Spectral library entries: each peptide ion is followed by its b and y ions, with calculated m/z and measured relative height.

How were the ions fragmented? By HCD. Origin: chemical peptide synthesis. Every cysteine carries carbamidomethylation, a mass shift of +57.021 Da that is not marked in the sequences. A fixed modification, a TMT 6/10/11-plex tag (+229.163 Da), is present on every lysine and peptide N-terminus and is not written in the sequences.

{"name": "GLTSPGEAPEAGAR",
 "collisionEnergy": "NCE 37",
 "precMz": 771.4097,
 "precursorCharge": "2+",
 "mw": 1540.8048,
 "peak_mz": [374.2146, 954.4639, 588.3555, 671.3471, 871.4723, 400.2757, 501.3234, 287.1917, 942.5094, 175.1190, 1142.5437, 1041.4960, 600.3100, 742.4297, 1168.6047, 857.4112, 1255.6277, 303.1775, 246.1561, 800.3897, 1239.6418, 1296.6633, 503.2572, 477.7356, 1039.5621],
 "abundance": [999, 969, 919, 899, 839, 739, 729, 709, 709, 619, 480, 440, 390, 190, 170, 150, 140, 110, 60, 60, 50, 50, 30, 20, 20],
 "ann": ["y4", "y10", "b4", "y7", "b7", "b2", "b3", "b1", "b8", "y1", "y12", "y11", "y6", "b6", "b10", "y9", "y13", "y3", "y2", "y8", "b11", "b12", "y5", "y10^2", "b9"]}

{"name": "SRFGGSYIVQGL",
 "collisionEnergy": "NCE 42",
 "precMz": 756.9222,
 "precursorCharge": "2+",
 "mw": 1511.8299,
 "peak_mz": [492.7587, 549.3007, 984.5101, 411.2270, 132.1019, 1097.5941, 821.4467, 189.1234, 598.8349, 473.3033, 662.8642, 1196.6422, 317.1819, 734.4147, 677.3932, 691.3749, 779.4298],
 "abundance": [999, 589, 519, 410, 340, 210, 190, 170, 150, 90, 60, 50, 40, 30, 20, 10, 10],
 "ann": ["b7^2", "b8^2", "b7", "b6^2", "y1", "b8", "b6", "y2", "b9^2", "b2", "b10^2", "y11", "y3", "b5", "b4", "b11^2", "y7"]}

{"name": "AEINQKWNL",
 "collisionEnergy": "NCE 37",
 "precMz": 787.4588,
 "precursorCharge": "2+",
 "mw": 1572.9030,
 "peak_mz": [430.2499, 571.8503, 301.2073, 721.9114, 657.3769, 664.8900, 543.3340, 785.4355, 789.4821, 1031.5835, 1144.6676, 1273.7102, 917.5406, 1142.6934, 246.1448],
 "abundance": [999, 744, 510, 425, 351, 340, 330, 298, 234, 213, 159, 96, 85, 42, 11],
 "ann": ["b2", "b6^2", "b1", "b8^2", "b4", "b7^2", "b3", "b5", "y4", "y6", "y7", "y8", "y5", "b6", "y2"]}

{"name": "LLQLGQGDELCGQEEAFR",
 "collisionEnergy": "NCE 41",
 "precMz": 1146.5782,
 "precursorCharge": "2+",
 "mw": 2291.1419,
 "peak_mz": [343.2543, 584.3969, 456.3383, 175.1190, 393.2245, 522.2671, 697.4810, 1238.5470, 754.5024, 836.3897, 1054.6094, 322.1874, 996.4203, 1109.5044, 651.3097, 882.5610, 1183.6520, 779.3682, 1595.6754, 939.5825, 1410.5955],
 "abundance": [999, 639, 629, 330, 210, 150, 130, 120, 90, 90, 80, 70, 60, 60, 50, 50, 50, 30, 30, 20, 20],
 "ann": ["b1", "b3", "b2", "y1", "y3", "y4", "b4", "y10", "b5", "y7", "b8", "y2", "y8", "y9", "y5", "b6", "b9", "y6", "y14", "b7", "y12"]}

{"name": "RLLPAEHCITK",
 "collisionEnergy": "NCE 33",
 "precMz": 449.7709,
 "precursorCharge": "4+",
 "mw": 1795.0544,
 "peak_mz": [477.3234, 455.2896, 523.8190, 376.2757, 590.4075, 402.8920, 349.5485, 909.5719, 603.8344, 390.7683, 750.4381, 592.8184, 193.6393, 306.7234, 375.7227, 444.2522, 780.5293, 239.1653, 386.2713, 440.5867, 612.4395],
 "abundance": [999, 749, 589, 270, 250, 170, 160, 140, 110, 70, 70, 30, 20, 20, 20, 20, 20, 10, 10, 10, 10],
 "ann": ["y2", "b6^2", "b7^2", "y1", "y3", "b8^3", "b7^3", "b6", "b8^2", "b5^2", "y4", "y8^2", "b1^2", "b3^2", "y4^2", "y5^2", "b5", "y2^2", "b1", "b9^3", "b3"]}

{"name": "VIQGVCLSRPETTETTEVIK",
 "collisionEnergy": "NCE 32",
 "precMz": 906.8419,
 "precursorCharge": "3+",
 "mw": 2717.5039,
 "peak_mz": [376.2757, 329.2386, 570.3813, 621.8632, 1195.6436, 442.3227, 886.5018, 1115.5830, 489.3598, 1075.0723, 734.9108, 588.4282, 919.5662, 1066.0487, 1139.1016, 726.4711, 1476.7994, 717.4708, 738.9034, 1172.1250, 627.4027, 818.5185, 997.0273, 1250.7041, 816.9539],
 "abundance": [999, 829, 579, 529, 470, 380, 360, 330, 320, 320, 250, 230, 190, 180, 170, 160, 120, 110, 110, 110, 100, 100, 100, 90, 70],
 "ann": ["y1", "b1", "b3", "b9^2", "y19^2", "b2", "b6", "b18^2", "y2", "y17^2", "b11^2", "y3", "y6", "b17^2", "y18^2", "b5", "y11", "y4", "y11^2", "b19^2", "b4", "y5", "y15^2", "y9", "y12^2"]}

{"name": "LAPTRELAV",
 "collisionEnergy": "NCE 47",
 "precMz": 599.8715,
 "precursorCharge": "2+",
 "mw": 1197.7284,
 "peak_mz": [414.2914, 343.2543, 344.7030, 118.0863, 189.1234, 294.1792, 384.7501, 449.2714, 688.3988, 612.3918, 856.4887, 393.2294, 785.4516, 587.3511, 505.8134, 511.3441, 302.2074, 897.5355, 541.3320],
 "abundance": [999, 589, 509, 220, 210, 160, 130, 130, 120, 110, 90, 80, 80, 70, 50, 30, 20, 20, 10],
 "ann": ["b2", "b1", "y6^2", "y1", "y2", "y5^2", "b5^2", "b6^2", "y6", "b4", "y8", "y7^2", "y7", "y5", "b7^2", "b3", "y3", "b6", "b8^2"]}

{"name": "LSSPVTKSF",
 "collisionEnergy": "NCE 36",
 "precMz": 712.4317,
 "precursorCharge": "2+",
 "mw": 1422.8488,
 "peak_mz": [343.2543, 907.5450, 1081.6091, 517.3184, 711.4238, 430.2863, 586.3762, 713.4395, 994.5771, 629.8922, 610.3762, 814.4872, 166.0863, 614.3711, 810.4922],
 "abundance": [999, 370, 310, 240, 220, 190, 170, 160, 150, 120, 100, 70, 20, 20, 20],
 "ann": ["b1", "y6", "y8", "b3", "y4", "b2", "b7^2", "b5", "y7", "b8^2", "y3", "b6", "y1", "b4", "y5"]}

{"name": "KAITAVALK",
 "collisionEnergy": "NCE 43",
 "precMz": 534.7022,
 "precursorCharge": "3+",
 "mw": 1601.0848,
 "peak_mz": [376.2757, 472.3207, 436.8021, 560.3969, 329.7362, 386.2783, 489.3598, 472.8207, 521.8549, 294.2177, 659.4653, 557.3734, 587.4281, 658.4652, 730.5024, 831.5501, 330.2363, 943.6341, 1015.6713, 872.5970, 944.6342, 1042.7025, 1113.7396, 771.5493],
 "abundance": [999, 859, 829, 629, 579, 529, 460, 380, 360, 290, 260, 250, 170, 160, 160, 160, 150, 120, 90, 80, 80, 70, 70, 50],
 "ann": ["y1", "b5^2", "b4^2", "y3", "b2^2", "b3^2", "y2", "y7^2", "b6^2", "b1^2", "y4", "b7^2", "b1", "b2", "y5", "y6", "y4^2", "b5", "y8", "b4", "y7", "b6", "b7", "b3"]}

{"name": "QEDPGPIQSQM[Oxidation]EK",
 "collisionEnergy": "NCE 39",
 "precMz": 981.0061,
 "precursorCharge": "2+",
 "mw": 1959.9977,
 "peak_mz": [602.2983, 358.2288, 487.2714, 376.2757, 505.3183, 756.3726, 966.5094, 1094.5680, 680.3606, 867.4443, 1181.6000, 1359.7140, 652.3537, 853.4253, 995.5029],
 "abundance": [999, 190, 170, 160, 70, 70, 40, 30, 20, 20, 20, 20, 10, 10, 10],
 "ann": ["b3", "b1", "b2", "y1", "y2", "b5", "b7", "b8", "y10^2", "y5", "b9", "y10", "y3", "b6", "y6"]}

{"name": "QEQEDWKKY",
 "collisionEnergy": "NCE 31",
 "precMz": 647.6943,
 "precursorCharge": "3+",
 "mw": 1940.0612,
 "peak_mz": [541.8418, 859.3995, 792.4271, 487.2714, 599.3552, 727.9058, 539.3391, 358.2288, 701.8720, 615.3300, 744.3726, 448.8021, 663.8765, 1045.4788, 1082.6763, 896.5970, 1197.7032],
 "abundance": [999, 649, 130, 100, 100, 100, 80, 70, 70, 60, 60, 30, 30, 30, 30, 20, 10],
 "ann": ["y4^2", "b5", "y8^2", "b2", "y5^2", "y7^2", "y2", "b1", "b7^2", "b3", "b4", "y3^2", "y6^2", "b6", "y4", "y3", "y5"]}

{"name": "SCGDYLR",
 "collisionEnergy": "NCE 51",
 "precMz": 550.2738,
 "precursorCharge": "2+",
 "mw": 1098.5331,
 "peak_mz": [175.1190, 649.2813, 451.2664, 317.2022, 288.2030, 534.2543, 477.2329, 623.3148],
 "abundance": [999, 619, 200, 130, 110, 110, 80, 30],
 "ann": ["y1", "b4", "y3", "b1", "y2", "b3", "b2", "y5"]}

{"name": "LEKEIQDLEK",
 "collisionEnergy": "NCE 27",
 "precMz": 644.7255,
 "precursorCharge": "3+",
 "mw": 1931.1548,
 "peak_mz": [657.8871, 618.4024, 536.3444, 600.3737, 479.8023, 778.9504, 714.4291, 505.3183, 376.2757, 733.4293, 795.4612, 861.4879, 343.2543, 730.9399, 472.2969, 974.5720, 415.2810],
 "abundance": [999, 400, 270, 170, 150, 150, 140, 120, 110, 90, 80, 70, 50, 50, 40, 40, 30],
 "ann": ["b7^2", "y3", "b5^2", "b6^2", "b4^2", "b9^2", "b8^2", "y2", "y1", "y4", "y9^2", "y5", "b1", "y8^2", "b2", "y6", "b3^2"]}

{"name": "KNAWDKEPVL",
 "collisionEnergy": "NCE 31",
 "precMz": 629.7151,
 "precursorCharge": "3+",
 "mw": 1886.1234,
 "peak_mz": [537.3109, 386.7577, 328.2231, 479.7974, 780.4611, 351.2392, 814.5236, 294.2177, 715.9398, 929.5505, 231.1703, 1115.6299, 1073.6144, 132.1019, 587.4281],
 "abundance": [999, 469, 265, 265, 245, 204, 184, 143, 82, 82, 61, 61, 41, 20, 20],
 "ann": ["b5^2", "b3^2", "y3", "b4^2", "b7^2", "b2^2", "y5", "b1^2", "b6^2", "y6", "y2", "y7", "b5", "y1", "b1"]}